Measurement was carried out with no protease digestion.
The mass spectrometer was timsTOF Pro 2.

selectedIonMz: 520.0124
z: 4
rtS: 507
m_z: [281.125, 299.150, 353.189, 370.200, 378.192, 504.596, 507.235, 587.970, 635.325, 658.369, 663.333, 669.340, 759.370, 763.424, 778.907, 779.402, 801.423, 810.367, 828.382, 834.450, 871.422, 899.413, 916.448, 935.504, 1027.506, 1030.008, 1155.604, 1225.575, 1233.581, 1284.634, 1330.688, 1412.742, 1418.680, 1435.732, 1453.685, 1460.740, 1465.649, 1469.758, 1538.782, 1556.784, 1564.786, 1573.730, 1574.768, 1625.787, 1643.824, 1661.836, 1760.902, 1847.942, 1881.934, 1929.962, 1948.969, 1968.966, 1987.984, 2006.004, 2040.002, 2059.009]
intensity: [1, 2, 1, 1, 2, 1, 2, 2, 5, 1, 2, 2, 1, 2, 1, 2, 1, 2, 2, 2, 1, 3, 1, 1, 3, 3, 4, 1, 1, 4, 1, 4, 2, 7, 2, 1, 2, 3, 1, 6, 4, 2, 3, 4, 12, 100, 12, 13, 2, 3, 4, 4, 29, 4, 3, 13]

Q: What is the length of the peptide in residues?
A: Number of residues: 20.

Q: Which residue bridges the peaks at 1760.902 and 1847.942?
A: The spacing comes out at 87.040. That corresponds to serine (S), residue mass 87.032.

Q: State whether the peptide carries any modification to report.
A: No, none.

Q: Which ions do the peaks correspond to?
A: y4 at 378.192, y5 at 507.235, y6 at 635.325, y7 at 763.424, y8 at 834.450, y9 at 935.504, y13 at 1435.732, y14 at 1564.786, y15 at 1661.836, y16 at 1760.902, y17 at 1847.942, y18 at 1948.969, y19 at 2006.004, y19^3 at 669.340, y13-17 at 1418.680, y15-18 at 1643.824, y19-18 at 1987.984, b12-18 at 1225.575

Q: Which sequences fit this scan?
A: AGTSVPEERQSTAKKEKGSS
Assignment confidence: high, 99%

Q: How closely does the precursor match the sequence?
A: The m/z calculates to 520.0185, so the error is -11.6 ppm.

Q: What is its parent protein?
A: Diacylglycerol kinase beta (Dgkb, P49621), residues 381 to 400; number of other genes with the same peptide: 1.

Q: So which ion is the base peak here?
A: mz=1661.836; ion=y15; description=the last 15 residues (PEERQSTAKKEKGSS), charge 1+

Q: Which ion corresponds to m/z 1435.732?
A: Identity of m/z 1435.732: y13 - the last 13 residues (ERQSTAKKEKGSS), charge 1+.